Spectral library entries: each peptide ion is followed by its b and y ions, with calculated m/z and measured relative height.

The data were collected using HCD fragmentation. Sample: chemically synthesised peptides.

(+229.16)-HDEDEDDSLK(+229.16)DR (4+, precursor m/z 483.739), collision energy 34
• 175.119|33 = y1
• 184.118|27 = b1++
• 241.632|58 = b2++
• 290.146|5 = y2
• 306.153|55 = b3++
• 324.206|10 = y3++
• 363.666|95 = b4++
• 367.229|51 = b1
• 380.748|11 = y4++
• 424.264|86 = y5++
• 428.188|19 = b5++
• 441.219|1 = y9+++
• 481.777|76 = y6++
• 482.256|57 = b2
• 484.233|94 = y10+++
• 485.701|19 = b6++
• 539.291|100 = y7++
• 543.215|15 = b7++
• 586.613|2 = b11+++
• 586.731|2 = b8++
• 603.812|74 = y8++
• 611.299|13 = b3
• 661.325|95 = y9++
• 725.847|19 = y10++
• 726.326|30 = b4
• 783.360|7 = y11++
• 855.368|3 = b5
• 970.395|1 = b6

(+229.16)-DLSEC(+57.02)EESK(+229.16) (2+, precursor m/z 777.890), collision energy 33
• 345.197|100 = b1
• 376.276|32 = y1
• 458.281|42 = b2
• 463.308|55 = y2
• 545.313|31 = b3
• 592.350|36 = y3
• 674.356|40 = b4
• 721.393|17 = y4
• 834.386|17 = b5
• 881.424|41 = y5
• 963.429|26 = b6
• 1010.466|20 = y6
• 1092.472|26 = b7
• 1097.498|41 = y7
• 1179.504|10 = b8
• 1210.582|24 = y8

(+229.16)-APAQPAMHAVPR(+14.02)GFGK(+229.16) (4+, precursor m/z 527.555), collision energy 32
• 301.207|19 = b1
• 376.276|2 = y1
• 398.260|1 = b2
• 404.256|1 = y5++
• 404.579|44 = y9+++
• 433.297|4 = y2
• 448.259|17 = y10+++
• 452.782|13 = y6++
• 469.297|49 = b3
• 471.938|3 = y11+++
• 502.316|25 = y7++
• 504.289|61 = y12+++
• 517.276|11 = b8++
• 537.835|91 = y8++
• 552.795|6 = b9++
• 597.356|81 = b4
• 602.329|5 = b10++
• 603.005|7 = y15+++
• 606.364|100 = y9++
• 637.387|5 = y4
• 671.884|65 = y10++
• 707.403|19 = y11++
• 755.929|67 = y12++
• 765.446|16 = b6
• 896.486|13 = b7
• 904.557|1 = y6

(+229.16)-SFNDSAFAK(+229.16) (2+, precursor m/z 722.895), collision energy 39
• 317.202|56 = b1
• 376.276|66 = y1
• 447.313|50 = y2
• 464.271|23 = b2
• 578.314|19 = b3
• 594.381|38 = y3
• 665.418|18 = y4
• 693.341|100 = b4
• 752.450|55 = y5
• 780.373|29 = b5
• 851.410|36 = b6
• 867.477|10 = y6
• 981.520|10 = y7
• 998.478|24 = b7
• 1069.515|14 = b8
• 1128.589|7 = y8

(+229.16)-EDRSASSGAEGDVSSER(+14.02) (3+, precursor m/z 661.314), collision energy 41
• 189.135|68 = y1
• 315.674|14 = b3++
• 318.177|6 = y2
• 359.213|9 = b1
• 394.709|3 = b5++
• 405.209|8 = y3
• 438.225|4 = b6++
• 474.240|20 = b2
• 481.741|5 = b7++
• 492.241|30 = y4
• 510.251|15 = b8++
• 545.770|17 = b9++
• 591.310|48 = y5
• 610.291|20 = b10++
• 638.802|9 = b11++
• 696.315|100 = b12++
• 706.337|8 = y6
• 745.850|10 = b13++
• 754.850|11 = y15++
• 763.358|34 = y7
• 789.366|7 = b14++
• 812.364|8 = y16++
• 832.882|2 = b15++
• 892.401|15 = y8
• 897.403|4 = b16++
• 963.438|5 = y9
• 1019.496|2 = b8
• 1020.459|11 = y10
• 1090.533|2 = b9
• 1107.491|6 = y11
• 1194.523|6 = y12
• 1219.575|2 = b10
• 1265.560|3 = y13
• 1352.592|3 = y14
• 1391.624|3 = b12

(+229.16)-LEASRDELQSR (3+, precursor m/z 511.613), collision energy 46
• 175.119|86 = y1
• 262.151|30 = y2
• 343.254|59 = b1
• 374.185|6 = y6++
• 390.210|32 = y3
• 393.737|8 = b5++
• 451.251|44 = b6++
• 472.297|100 = b2
• 495.752|3 = y8++
• 503.294|53 = y4
• 515.772|48 = b7++
• 531.270|17 = y9++
• 543.334|50 = b3
• 572.314|6 = b8++
• 595.792|6 = y10++
• 630.366|21 = b4
• 632.336|47 = y5
• 636.343|3 = b9++
• 747.363|39 = y6
• 1030.537|2 = b7

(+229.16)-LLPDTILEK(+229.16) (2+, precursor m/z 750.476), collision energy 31
• 343.254|45 = b1
• 376.276|22 = y1
• 456.338|90 = b2
• 505.318|7 = y2
• 522.811|2 = y7++
• 579.353|7 = y8++
• 618.402|16 = y3
• 668.418|25 = b4
• 731.486|5 = y4
• 769.466|4 = b5
• 832.534|29 = y5
• 882.550|6 = b6
• 947.561|3 = y6
• 995.634|5 = b7
• 1044.614|100 = y7
• 1124.676|11 = b8
• 1157.698|25 = y8

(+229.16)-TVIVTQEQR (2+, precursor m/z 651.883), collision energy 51
• 175.119|58 = y1
• 303.178|36 = y2
• 331.218|78 = b1
• 430.286|100 = b2
• 432.220|2 = y3
• 543.370|72 = b3
• 560.279|4 = y4
• 642.439|20 = b4
• 661.326|4 = y5
• 743.486|4 = b5
• 760.395|4 = y6
• 873.479|3 = y7

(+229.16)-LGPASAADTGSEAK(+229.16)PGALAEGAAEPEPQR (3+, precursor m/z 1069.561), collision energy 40
• 175.119|35 = y1
• 303.178|2 = y2
• 343.254|53 = b1
• 400.230|85 = y3
• 400.276|32 = b2
• 497.328|4 = b3
• 568.366|20 = b4
• 626.326|100 = y5
• 655.398|27 = b5
• 726.435|22 = b6
• 755.368|7 = y6
• 797.472|12 = b7
• 826.405|8 = y7
• 857.972|17 = b14++
• 897.442|6 = y8
• 912.499|43 = b8
• 925.502|7 = y16++
• 935.010|4 = b16++
• 954.464|43 = y9
• 961.021|5 = y17++
• 970.528|7 = b17++
• 1013.547|7 = b9
• 1025.542|2 = y18++
• 1027.070|5 = b18++
• 1062.589|2 = b19++
• 1069.058|2 = y19++
• 1070.568|6 = b10
• 1083.506|10 = y10
• 1127.110|3 = b20++
• 1148.093|4 = y21++
• 1154.544|21 = y11
• 1157.600|7 = b11
• 1267.628|14 = y12
• 1286.643|14 = b12
• 1291.179|2 = b24++
• 1338.665|8 = y13
• 1357.680|11 = b13
• 1395.686|14 = y14
• 1432.715|3 = y28++
• 1492.739|86 = y15

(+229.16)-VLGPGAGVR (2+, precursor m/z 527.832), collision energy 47
• 175.119|100 = y1
• 274.187|4 = y2
• 329.239|65 = b1
• 402.246|4 = y4
• 442.323|26 = b2
• 459.267|4 = y5
• 499.344|96 = b3
• 556.320|14 = y6
• 613.342|21 = y7
• 653.418|33 = b5
• 724.456|15 = b6
• 726.426|27 = y8
• 781.477|18 = b7

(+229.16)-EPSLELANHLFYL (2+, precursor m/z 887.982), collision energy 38
• 295.165|5 = y2
• 359.213|30 = b1
• 456.266|2 = b2
• 543.298|6 = b3
• 610.827|60 = b9++
• 656.382|13 = b4
• 667.369|15 = b10++
• 740.904|8 = b11++
• 785.424|65 = b5
• 898.508|27 = b6
• 969.545|40 = b7
• 1083.588|100 = b8

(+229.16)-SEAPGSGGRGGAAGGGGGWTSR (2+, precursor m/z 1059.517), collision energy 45
• 175.119|37 = y1
• 262.151|10 = y2
• 317.202|35 = b1
• 363.199|5 = y3
• 446.245|100 = b2
• 517.282|44 = b3
• 549.278|2 = y4
• 606.299|3 = y5
• 614.335|3 = b4
• 652.316|14 = y15++
• 671.356|8 = b5
• 720.342|3 = y7
• 758.388|7 = b6
• 777.364|6 = y8
• 801.380|4 = y19++
• 815.410|4 = b7
• 834.385|7 = y9
• 836.899|5 = y20++
• 872.431|6 = b8
• 878.422|3 = b19++
• 905.422|7 = y10
• 976.460|3 = y11
• 1033.481|5 = y12
• 1090.502|14 = y13